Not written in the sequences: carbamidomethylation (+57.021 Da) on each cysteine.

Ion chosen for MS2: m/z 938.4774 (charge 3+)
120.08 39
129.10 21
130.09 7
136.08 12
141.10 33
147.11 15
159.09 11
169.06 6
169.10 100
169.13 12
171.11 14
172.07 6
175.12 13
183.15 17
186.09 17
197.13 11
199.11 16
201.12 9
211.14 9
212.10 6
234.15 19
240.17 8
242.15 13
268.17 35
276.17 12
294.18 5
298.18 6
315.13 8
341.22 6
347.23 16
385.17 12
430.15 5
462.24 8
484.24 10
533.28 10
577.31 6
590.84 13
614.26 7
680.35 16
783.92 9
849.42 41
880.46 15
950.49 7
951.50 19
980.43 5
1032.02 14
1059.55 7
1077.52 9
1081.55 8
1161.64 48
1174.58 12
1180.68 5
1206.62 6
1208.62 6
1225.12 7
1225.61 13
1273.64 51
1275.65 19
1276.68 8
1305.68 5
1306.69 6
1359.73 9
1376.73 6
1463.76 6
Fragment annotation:
  147.11 y1 +K
  234.15 y2 +S
  347.23 y3 +L
  783.92 y14(2+)
  950.49 y17(2+) +FAD
  1032.02 y18(2+) +Y
  1081.55 y19(2+) +V
  1174.58 y21(2+) +GE
  1225.12 y22(2+) +T
  1273.64 y23(2+) +P
  849.42 y23(3+)
  169.10 b2 +AP
  268.17 b3 +V
  129.10 y1-H2O
  130.09 y1-NH3
  141.10 a2
  240.17 a3
  169.13 PV-CO internal
  171.11 PT-CO internal
  197.13 PV internal
  199.11 PT internal
  201.12 LS internal
  294.18 PVP internal
  298.18 VPT internal
  385.17 PTGE internal
  120.08 imm. F
  136.08 imm. Y
  159.09 imm. W
  1225.61 y22(2+) isotope
Best hit: APVPTGEVYFADSFDRGTLSGWILSK [very likely]
Mods: none | Elemental formula: C130H193N31O39 | Calculated monoisotopic mass: 2812.4072 Da | Error: +1.1 ppm | Explained intensity: 60% | Bonds covered: 11 of 25 | From protein: Calnexin (CANX, P27824) | Species: Homo sapiens | Measured neutral mass: 2812.410 Da | Order not fixed by the main ion series: A1-P2, G6-E7, F10-D12, S13-I23

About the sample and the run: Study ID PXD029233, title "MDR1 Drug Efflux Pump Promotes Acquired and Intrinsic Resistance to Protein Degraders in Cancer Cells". Sample from Homo sapiens. Experimental condition: strain: SUM159; material: cancer cells; resistance: MZ1-resistant; extract: total proteome. Proteolytic enzyme: trypsin. Fragmentation was done with HCD.